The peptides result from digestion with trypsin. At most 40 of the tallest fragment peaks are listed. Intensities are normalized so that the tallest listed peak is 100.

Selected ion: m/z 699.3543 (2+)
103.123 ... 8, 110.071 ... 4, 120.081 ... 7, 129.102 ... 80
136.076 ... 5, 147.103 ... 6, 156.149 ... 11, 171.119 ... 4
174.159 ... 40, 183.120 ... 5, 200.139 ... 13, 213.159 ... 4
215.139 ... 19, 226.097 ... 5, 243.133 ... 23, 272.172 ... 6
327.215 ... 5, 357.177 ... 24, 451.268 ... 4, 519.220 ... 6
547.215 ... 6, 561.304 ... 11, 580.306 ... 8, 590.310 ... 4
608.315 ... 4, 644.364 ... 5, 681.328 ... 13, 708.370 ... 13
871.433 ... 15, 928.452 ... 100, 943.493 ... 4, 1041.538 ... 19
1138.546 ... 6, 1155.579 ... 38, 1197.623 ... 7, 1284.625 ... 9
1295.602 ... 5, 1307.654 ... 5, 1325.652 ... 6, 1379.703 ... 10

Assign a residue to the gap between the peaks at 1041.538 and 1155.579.
The gap is 114.041, which matches asparagine (N), residue mass 114.043.

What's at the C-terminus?
Residue: arginine (R).

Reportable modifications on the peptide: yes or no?
No reportable modification.

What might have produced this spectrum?
1) IENIGYQEYLR, 99%

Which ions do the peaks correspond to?
y3	451.268
y4	580.306
y5	708.370
y6	871.433
y7	928.452
y8	1041.538
y9	1155.579
y10	1284.625
b2	243.133
b3	357.177
y9-NH3	1138.546
a2	215.139
immonium Y	136.076

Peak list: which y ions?
y3, y4, y5, y6, y7, y8, y9 and y10.

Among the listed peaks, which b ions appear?
b2 and b3.

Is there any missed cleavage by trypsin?
No, none.